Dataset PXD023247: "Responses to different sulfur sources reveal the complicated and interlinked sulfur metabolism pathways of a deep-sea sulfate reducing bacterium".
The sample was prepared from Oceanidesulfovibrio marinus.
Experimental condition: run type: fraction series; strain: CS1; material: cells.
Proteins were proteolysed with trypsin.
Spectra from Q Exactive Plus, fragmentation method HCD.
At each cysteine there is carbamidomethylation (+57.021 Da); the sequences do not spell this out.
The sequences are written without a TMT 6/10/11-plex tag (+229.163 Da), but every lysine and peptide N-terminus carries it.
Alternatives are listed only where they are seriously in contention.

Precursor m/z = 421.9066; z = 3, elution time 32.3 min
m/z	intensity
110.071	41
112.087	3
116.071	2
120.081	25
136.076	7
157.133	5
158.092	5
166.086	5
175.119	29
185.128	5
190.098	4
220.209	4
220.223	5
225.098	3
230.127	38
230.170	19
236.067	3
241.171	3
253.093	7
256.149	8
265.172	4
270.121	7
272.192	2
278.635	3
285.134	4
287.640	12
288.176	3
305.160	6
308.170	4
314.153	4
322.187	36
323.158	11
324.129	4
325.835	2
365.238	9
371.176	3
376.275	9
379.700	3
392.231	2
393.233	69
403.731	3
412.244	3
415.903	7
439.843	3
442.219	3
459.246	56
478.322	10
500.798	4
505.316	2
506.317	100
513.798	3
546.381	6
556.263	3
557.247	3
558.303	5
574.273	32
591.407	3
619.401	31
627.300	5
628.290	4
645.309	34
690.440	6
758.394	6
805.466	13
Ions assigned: 175.119 -> y1; 322.187 -> y2; 459.246 -> y3; 230.127 -> y3^2; 574.273 -> y4; 287.640 -> y4^2; 645.309 -> y5; 323.158 -> y5^2; 758.394 -> y6; 379.700 -> y6^2; 393.233 -> b1; 506.317 -> b2; 619.401 -> b3; 690.440 -> b4; 805.466 -> b5; 158.092 -> y1-NH3; 305.160 -> y2-NH3; 442.219 -> y3-NH3; 556.263 -> y4-H2O; 557.247 -> y4-NH3; 365.238 -> a1; 478.322 -> a2; 591.407 -> a3; 415.903 -> prec-H2O^3; 157.133 -> int(LA-CO); 185.128 -> int(LA); 225.098 -> int(N(deam)H-CO); 253.093 -> int(N(deam)H); 285.134 -> int(HF); 324.129 -> int(AN(deam)H); 110.071 -> imm. H; 112.087 -> imm. R-NH3; 120.081 -> imm. F; 136.076 -> imm. Y; 230.170 -> cleaved tag
First choice: YLLAN(deam)HFR 99%
PTMs: deamidation on N5
Monoisotopic mass: 1262.6974 Da
Mass error: +0.4 ppm
Explained intensity: 85%
Cleavages seen: 7 of 7
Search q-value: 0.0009
From protein: L-lactate dehydrogenase (ldh, A0ABX6NJK7)
Residues: 158-165
Taxon: Oceanidesulfovibrio marinus